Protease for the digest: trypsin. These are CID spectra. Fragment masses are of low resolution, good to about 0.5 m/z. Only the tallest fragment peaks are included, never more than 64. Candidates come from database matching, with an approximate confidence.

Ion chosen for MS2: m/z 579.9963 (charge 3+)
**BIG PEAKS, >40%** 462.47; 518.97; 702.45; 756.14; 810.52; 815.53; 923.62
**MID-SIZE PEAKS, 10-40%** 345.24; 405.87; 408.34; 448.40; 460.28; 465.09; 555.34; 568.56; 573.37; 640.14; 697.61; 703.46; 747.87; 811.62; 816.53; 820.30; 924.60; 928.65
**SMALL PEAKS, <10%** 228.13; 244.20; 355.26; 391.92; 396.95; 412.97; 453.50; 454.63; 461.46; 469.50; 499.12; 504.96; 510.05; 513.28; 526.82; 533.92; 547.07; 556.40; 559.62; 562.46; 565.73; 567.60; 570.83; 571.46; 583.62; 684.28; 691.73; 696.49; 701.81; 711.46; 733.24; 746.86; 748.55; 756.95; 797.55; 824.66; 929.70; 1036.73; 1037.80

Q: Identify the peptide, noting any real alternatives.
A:
  VQERPTVIIELDTPK (confidence 0.99)

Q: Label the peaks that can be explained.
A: y2 at 244.20 | y3 at 345.24 | y4 at 460.28 | y5 at 573.37 | y6 at 702.45 | y7 at 815.53 | y7²⁺ at 408.34 | y8 at 928.65 | y8²⁺ at 465.09 | y12²⁺ at 691.73 | y13²⁺ at 756.14 | y14²⁺ at 820.30 | b2 at 228.13 | b4 at 513.28 | b6 at 711.46 | b7 at 810.52 | b7²⁺ at 405.87 | b8 at 923.62 | b8²⁺ at 462.47 | b9 at 1036.73 | b9²⁺ at 518.97 | b10²⁺ at 583.62 | b11²⁺ at 640.14 | b12²⁺ at 697.61 | y5-H2O at 555.34 | y7-H2O at 797.55 | y4 13C at 461.46 | y6 13C at 703.46 | b7 13C at 811.62 | y7 13C at 816.53 | b8 13C at 924.60 | y8 13C at 929.70 | b9 13C at 1037.80

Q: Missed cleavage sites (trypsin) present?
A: There are none.